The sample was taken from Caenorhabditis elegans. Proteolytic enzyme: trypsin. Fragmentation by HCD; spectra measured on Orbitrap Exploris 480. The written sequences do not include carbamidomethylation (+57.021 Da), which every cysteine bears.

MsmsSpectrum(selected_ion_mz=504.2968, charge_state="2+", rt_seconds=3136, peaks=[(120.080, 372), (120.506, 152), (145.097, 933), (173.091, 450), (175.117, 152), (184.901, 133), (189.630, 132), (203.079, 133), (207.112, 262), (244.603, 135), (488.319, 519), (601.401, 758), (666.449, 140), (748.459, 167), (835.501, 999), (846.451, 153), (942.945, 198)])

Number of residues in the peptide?
Length: 9 residues.

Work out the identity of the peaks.
175.12 y1; 488.32 y4; 601.40 y5; 748.46 y6; 835.50 y7; 173.09 b2; 145.10 a2; 120.08 immonium F

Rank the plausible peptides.
TASFISLLR
Match confidence: very strong, 99%

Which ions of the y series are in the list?
y1, y4, y5, y6 and y7.

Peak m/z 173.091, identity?
m/z 173.091, ion b2, the first 2 residues (TA), charge 1+.

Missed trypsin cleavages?
The peptide contains none.

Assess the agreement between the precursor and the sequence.
The m/z calculates to 504.2978, so the error is -2.1 ppm.